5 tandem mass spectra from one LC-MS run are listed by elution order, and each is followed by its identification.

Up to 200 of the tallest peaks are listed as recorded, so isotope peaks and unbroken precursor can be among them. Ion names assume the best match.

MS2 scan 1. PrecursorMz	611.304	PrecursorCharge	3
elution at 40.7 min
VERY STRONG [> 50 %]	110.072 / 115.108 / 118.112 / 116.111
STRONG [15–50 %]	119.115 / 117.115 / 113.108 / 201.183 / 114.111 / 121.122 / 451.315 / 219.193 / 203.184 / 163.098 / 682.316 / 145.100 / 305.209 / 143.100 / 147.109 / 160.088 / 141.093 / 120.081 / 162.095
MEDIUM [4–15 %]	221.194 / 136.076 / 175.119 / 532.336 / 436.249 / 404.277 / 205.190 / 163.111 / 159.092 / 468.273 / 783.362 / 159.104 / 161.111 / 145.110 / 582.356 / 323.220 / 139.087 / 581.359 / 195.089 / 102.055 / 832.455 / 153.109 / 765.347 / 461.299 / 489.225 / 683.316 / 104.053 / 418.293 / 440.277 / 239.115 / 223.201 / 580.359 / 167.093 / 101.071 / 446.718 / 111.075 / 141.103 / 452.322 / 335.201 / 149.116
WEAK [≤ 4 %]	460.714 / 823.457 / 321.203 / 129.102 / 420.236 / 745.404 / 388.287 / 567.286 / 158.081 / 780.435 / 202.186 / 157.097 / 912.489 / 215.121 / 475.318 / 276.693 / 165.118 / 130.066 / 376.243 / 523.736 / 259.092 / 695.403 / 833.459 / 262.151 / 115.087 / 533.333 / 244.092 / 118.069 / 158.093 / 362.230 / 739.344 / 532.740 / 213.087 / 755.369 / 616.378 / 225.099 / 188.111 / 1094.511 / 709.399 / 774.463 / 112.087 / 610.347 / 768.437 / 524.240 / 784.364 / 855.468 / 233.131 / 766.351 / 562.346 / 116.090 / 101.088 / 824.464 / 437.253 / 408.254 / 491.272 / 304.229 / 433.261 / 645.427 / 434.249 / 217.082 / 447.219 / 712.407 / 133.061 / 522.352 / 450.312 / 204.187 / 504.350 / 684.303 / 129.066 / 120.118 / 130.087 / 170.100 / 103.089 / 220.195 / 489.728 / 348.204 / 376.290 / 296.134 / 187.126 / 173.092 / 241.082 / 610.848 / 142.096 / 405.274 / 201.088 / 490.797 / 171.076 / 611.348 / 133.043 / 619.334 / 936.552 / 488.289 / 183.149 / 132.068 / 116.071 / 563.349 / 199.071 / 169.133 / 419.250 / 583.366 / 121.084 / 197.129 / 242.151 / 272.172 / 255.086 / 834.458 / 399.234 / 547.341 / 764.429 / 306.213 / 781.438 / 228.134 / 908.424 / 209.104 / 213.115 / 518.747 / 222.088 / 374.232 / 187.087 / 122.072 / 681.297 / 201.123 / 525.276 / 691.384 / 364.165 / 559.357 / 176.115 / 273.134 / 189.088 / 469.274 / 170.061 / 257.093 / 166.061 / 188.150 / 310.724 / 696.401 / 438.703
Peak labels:
110.072: immonium H
115.108: reporter ion
118.112: reporter ion
116.111: reporter ion
119.115: reporter ion
117.115: reporter ion
113.108: reporter ion
114.111: reporter ion
121.122: reporter ion
451.315: y1
682.316: b3
305.209: whole tag
436.249: b1
159.092: immonium W
783.362: b4
582.356: y2
765.347: b4-H2O
489.225: b6++
683.316: b3 iso1
104.053: immonium M
111.075: immonium H iso1
452.322: y1 iso1
460.714: b5++
567.286: b2
912.489: y5
523.736: b7-H2O++
532.740: b7++
755.369: a4
768.437: y3
524.240: b7-H2O++ iso1
784.364: b4 iso1
855.468: y4
766.351: b4-H2O iso1
437.253: b1 iso1
408.254: a1
120.118: reporter ion
489.728: b6++ iso1
296.134: THG internal
306.213: whole tag iso1
525.276: y6++
Interpretation: (itraq8)-MMDTHGSWMK(itraq8) - 99%

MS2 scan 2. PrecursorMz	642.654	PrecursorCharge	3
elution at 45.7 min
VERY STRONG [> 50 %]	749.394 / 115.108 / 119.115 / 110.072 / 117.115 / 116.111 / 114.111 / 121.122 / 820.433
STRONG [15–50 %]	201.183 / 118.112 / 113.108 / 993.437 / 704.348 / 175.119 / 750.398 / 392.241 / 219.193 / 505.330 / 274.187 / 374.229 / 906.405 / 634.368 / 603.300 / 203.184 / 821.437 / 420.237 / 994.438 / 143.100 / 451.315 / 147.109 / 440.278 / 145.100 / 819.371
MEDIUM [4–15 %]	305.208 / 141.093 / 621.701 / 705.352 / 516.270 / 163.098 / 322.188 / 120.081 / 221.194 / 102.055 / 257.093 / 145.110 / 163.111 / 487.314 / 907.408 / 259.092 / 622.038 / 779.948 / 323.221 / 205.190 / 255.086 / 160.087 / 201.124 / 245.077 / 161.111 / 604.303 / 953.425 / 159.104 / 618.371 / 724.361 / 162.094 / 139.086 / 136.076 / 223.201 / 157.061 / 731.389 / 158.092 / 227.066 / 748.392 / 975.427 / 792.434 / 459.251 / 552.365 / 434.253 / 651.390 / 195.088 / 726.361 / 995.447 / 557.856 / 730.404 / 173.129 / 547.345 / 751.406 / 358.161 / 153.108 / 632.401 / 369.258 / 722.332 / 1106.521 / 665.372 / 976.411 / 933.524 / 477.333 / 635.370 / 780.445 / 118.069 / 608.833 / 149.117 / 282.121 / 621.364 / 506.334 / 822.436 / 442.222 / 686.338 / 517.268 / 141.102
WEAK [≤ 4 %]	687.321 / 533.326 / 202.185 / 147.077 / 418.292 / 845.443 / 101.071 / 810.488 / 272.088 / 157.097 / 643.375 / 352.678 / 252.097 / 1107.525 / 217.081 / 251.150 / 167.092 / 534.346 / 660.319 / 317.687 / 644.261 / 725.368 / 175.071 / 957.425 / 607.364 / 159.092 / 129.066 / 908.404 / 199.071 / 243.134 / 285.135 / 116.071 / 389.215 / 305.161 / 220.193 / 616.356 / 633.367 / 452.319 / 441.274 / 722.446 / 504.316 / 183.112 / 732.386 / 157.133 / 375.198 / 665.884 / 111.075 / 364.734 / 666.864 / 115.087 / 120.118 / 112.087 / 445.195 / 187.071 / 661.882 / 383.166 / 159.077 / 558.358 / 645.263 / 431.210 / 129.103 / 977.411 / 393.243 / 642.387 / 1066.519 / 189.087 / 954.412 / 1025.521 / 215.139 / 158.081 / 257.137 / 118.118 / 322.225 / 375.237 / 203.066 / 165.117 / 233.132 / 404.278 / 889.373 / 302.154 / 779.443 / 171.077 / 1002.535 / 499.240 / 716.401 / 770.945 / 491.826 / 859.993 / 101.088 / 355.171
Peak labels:
749.394: b4
115.108: reporter ion
119.115: reporter ion
110.072: immonium H
117.115: reporter ion
116.111: reporter ion
114.111: reporter ion
121.122: reporter ion
820.433: b5
118.112: reporter ion
113.108: reporter ion
993.437: y9
704.348: y6
175.119: y1
750.398: b4 iso1
392.241: b1
505.330: b2
906.405: y8
634.368: b3
603.300: y5
821.437: b5 iso1
994.438: y9 iso1
819.371: y7
705.352: y6 iso1
516.270: y4
322.188: y2
102.055: immonium E
487.314: b2-H2O
907.408: y8 iso1
201.124: LS internal
245.077: ED internal
604.303: y5 iso1
157.061: SS-H2O internal
731.389: b4-H2O
158.092: y1-NH3
227.066: ED-H2O internal
975.427: y9-H2O
459.251: y3
195.088: GH internal
995.447: y9 iso2
173.129: LS-CO internal
751.406: b4 iso2
358.161: LED internal
1106.521: y10
976.411: y9-NH3
933.524: b6
477.333: a2
635.370: b3 iso1
282.121: SGH internal
506.334: b2 iso1
822.436: b5 iso2
442.222: y3-NH3
686.338: y6-H2O
687.321: y6-NH3
147.077: SS-CO internal
352.678: y6++
1107.525: y10 iso1
217.081: DT internal
167.092: GH-CO internal
175.071: SS internal
908.404: y8 iso2
199.071: DT-H2O internal
243.134: LE internal
285.135: HF internal
305.161: y2-NH3
616.356: b3-H2O
183.112: LS-H2O internal
732.386: b4-H2O iso1
111.075: immonium H iso1
120.118: reporter ion
112.087: immonium R-NH3
445.195: y8-NH3++
187.071: DA internal
383.166: TSGH internal
159.077: DA-CO internal
977.411: y9-NH3 iso1
393.243: b1 iso1
189.087: TS internal
215.139: LE-CO internal
118.118: reporter ion
203.066: SD internal
889.373: y8-NH3
302.154: y5++
171.077: TS-H2O internal
1002.535: b7-H2O
499.240: y4-NH3
Interpretation: (itraq8)-SLEDALSSDTSGHFR - 99%

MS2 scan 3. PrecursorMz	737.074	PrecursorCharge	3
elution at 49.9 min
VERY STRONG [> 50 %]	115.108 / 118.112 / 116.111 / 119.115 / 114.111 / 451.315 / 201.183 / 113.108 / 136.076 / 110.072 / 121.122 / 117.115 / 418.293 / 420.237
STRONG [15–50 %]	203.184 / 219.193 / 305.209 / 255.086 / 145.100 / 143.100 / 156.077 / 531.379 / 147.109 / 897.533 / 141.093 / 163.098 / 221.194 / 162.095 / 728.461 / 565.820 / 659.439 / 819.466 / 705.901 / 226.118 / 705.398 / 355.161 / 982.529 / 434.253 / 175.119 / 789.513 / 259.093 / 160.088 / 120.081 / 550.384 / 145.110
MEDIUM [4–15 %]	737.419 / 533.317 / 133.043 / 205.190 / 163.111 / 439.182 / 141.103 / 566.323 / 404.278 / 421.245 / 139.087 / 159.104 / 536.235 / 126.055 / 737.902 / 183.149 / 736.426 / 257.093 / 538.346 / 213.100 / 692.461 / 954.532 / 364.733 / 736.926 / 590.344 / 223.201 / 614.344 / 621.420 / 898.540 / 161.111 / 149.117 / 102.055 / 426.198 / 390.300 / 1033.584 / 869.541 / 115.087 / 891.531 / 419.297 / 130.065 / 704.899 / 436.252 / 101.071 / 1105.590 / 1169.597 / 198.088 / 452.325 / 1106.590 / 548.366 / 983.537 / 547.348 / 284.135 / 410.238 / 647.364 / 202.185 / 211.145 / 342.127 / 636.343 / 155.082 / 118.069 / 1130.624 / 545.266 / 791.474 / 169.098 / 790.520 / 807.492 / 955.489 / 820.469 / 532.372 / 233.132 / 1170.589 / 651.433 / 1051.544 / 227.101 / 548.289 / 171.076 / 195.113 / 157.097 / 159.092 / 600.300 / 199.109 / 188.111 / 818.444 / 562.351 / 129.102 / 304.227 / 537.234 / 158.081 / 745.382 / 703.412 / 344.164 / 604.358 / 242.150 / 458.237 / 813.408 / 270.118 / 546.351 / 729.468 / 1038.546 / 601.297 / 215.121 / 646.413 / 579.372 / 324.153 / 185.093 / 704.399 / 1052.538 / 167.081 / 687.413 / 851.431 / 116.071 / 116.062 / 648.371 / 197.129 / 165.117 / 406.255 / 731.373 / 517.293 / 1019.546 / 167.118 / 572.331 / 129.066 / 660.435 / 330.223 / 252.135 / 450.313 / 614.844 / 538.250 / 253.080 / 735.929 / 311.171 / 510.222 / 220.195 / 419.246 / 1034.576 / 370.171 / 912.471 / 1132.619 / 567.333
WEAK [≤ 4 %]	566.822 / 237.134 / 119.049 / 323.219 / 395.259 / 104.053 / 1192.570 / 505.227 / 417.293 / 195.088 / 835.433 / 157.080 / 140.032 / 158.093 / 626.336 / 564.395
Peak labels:
115.108: reporter ion
118.112: reporter ion
116.111: reporter ion
119.115: reporter ion
114.111: reporter ion
451.315: y1
113.108: reporter ion
136.076: immonium Y
121.122: reporter ion
117.115: reporter ion
418.293: b1
305.209: whole tag
531.379: b2
565.820: y8++
659.439: b3
819.466: b4
982.529: b5
550.384: y2
133.043: immonium C(cam)
439.182: PPED internal
566.323: y8++ iso1
536.235: PPPED internal
692.461: y4
954.532: a5
614.344: y9++
621.420: y3
102.055: immonium E
390.300: a1
1033.584: y7
419.297: b1 iso1
101.071: immonium Q
983.537: b5 iso1
342.127: PED internal
1130.624: y8
791.474: a4
807.492: y5
820.469: b4 iso1
532.372: y2-H2O
537.234: PPPED internal iso1
242.150: AAV internal
324.153: PPE internal
517.293: y7++
614.844: y9++ iso1
566.822: y8++ iso2
Interpretation: (itraq8)-LLQC(cam)YPPPEDAAVK(itraq8) - 99%

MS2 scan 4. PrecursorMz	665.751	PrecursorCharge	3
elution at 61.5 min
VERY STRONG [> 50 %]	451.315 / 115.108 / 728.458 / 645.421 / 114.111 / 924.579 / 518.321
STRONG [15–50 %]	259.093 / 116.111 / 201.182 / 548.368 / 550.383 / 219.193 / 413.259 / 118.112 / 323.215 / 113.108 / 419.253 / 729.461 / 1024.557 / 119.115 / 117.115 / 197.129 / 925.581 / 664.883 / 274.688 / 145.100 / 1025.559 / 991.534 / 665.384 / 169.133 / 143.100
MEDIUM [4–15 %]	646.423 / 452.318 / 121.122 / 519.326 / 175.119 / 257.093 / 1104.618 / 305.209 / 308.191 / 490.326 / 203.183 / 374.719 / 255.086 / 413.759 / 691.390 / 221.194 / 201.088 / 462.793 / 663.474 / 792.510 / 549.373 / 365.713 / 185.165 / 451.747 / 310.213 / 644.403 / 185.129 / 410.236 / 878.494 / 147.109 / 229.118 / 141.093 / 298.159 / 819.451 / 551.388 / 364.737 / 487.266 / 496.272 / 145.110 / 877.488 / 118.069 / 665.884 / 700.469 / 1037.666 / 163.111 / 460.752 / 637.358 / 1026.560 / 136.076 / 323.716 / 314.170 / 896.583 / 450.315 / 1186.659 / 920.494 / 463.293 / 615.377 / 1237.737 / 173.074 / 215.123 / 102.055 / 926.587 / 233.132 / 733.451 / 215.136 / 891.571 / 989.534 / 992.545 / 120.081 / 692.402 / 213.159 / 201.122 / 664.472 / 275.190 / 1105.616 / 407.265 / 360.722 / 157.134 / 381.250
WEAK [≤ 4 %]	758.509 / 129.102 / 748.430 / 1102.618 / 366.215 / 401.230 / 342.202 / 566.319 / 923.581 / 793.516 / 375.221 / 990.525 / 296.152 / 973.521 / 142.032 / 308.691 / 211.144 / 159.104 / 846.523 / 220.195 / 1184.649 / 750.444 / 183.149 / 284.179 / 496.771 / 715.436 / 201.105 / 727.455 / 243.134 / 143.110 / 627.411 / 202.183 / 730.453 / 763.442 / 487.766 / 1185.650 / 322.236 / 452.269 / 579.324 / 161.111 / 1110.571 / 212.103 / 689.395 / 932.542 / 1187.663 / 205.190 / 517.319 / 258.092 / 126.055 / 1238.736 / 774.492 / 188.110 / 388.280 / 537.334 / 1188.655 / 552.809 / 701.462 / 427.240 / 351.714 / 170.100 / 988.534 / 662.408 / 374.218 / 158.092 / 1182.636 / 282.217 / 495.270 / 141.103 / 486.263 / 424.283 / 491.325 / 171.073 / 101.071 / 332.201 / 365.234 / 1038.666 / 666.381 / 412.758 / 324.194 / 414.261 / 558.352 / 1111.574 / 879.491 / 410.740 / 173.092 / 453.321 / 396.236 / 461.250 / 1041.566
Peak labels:
451.315: y1
115.108: reporter ion
728.458: b4
645.421: y3
114.111: reporter ion
924.579: b6
518.321: b2
116.111: reporter ion
548.368: y2
118.112: reporter ion
323.215: y3++
113.108: reporter ion
419.253: b1
729.461: b4 iso1
119.115: reporter ion
117.115: reporter ion
925.581: b6 iso1
274.688: y2++
646.423: y3 iso1
452.318: y1 iso1
121.122: reporter ion
519.326: b2 iso1
305.209: whole tag
490.326: a2
549.373: y2 iso1
310.213: VPL internal
1037.666: b7
323.716: y3++ iso1
314.170: IAE internal
896.583: a6
615.377: b3
1237.737: b9
102.055: immonium E
926.587: b6 iso2
275.190: y2++ iso1
407.265: VPLP internal
381.250: PVIA internal
758.509: y4
627.411: y3-H2O
730.453: y11-H2O++
1238.736: b9 iso1
491.325: a2 iso1
1038.666: b7 iso1
453.321: y1 iso2
Interpretation: (itraq8)-NVPLPVIAELPPK(itraq8) - 99%
Likely co-fragmented peptide: (itraq8)-FNALQYLR (2+), giving y1 175.119, b2 566.319, y4 579.324, b3 637.358, y5 692.402, b4 750.444, y6 763.442, y7 877.488, b5 878.494, b6 1041.566

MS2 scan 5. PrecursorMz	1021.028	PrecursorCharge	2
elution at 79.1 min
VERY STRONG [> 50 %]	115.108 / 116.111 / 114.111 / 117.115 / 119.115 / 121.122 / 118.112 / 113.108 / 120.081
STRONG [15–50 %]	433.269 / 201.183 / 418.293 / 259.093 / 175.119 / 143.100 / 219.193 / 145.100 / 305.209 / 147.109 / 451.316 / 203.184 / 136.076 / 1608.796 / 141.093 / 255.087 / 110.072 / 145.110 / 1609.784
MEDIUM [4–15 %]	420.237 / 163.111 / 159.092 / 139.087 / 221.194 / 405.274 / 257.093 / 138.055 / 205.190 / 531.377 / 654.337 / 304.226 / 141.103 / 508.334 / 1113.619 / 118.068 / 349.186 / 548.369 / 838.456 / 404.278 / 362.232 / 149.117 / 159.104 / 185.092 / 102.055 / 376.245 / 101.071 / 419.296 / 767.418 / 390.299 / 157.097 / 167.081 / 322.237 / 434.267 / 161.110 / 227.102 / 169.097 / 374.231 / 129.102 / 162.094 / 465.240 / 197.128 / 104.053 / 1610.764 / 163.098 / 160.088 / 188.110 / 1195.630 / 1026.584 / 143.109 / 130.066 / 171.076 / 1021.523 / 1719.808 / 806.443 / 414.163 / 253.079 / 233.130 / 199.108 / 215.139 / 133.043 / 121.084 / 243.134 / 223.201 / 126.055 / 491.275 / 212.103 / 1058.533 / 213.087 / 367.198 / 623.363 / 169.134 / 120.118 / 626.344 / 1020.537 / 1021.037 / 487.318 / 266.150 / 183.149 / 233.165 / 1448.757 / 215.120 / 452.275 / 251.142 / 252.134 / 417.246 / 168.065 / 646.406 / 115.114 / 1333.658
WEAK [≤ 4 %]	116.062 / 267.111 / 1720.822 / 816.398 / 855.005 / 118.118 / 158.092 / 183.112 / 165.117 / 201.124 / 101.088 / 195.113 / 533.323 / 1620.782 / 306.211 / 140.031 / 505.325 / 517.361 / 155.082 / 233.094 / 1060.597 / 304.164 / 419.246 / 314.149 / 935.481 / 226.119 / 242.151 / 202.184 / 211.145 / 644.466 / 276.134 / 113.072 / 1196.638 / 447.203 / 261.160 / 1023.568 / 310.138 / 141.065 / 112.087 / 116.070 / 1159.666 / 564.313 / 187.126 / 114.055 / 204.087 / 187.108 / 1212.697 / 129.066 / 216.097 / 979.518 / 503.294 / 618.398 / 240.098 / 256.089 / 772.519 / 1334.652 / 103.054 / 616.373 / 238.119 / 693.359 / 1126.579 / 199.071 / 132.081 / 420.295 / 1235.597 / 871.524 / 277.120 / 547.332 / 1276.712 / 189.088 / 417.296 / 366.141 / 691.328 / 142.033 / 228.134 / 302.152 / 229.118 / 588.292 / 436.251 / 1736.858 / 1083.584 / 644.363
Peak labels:
115.108: reporter ion
116.111: reporter ion
114.111: reporter ion
117.115: reporter ion
119.115: reporter ion
121.122: reporter ion
118.112: reporter ion
113.108: reporter ion
433.269: b1
175.119: y1
1608.796: y13
405.274: a1
102.055: immonium E
101.071: immonium Q
1195.630: y9
806.443: y6
120.118: reporter ion
1021.037: prec++
417.246: y3
115.114: reporter ion
118.118: reporter ion
158.092: y1-NH3
304.164: y2
935.481: y7
1196.638: y9 iso1
112.087: immonium R-NH3
693.359: y5
Interpretation: (itraq8)-QPSNDLFEIFEIER - 90%

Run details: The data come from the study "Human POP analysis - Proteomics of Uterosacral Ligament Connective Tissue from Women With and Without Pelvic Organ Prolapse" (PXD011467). Source organism: Homo sapiens. The study looks for proteins that differ in uterosacral ligament connective tissue between women with pelvic organ prolapse and control women. Tissue from four prolapse patients and four controls was labelled with iTRAQ, and the labelled samples were pooled and analysed together; candidates were checked by western blot. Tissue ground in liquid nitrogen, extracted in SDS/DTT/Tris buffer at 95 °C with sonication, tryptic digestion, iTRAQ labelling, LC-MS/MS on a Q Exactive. Sample details: material: uterosacral ligament connective tissue. Digestion: trypsin. Analysis was carried out on Q Exactive.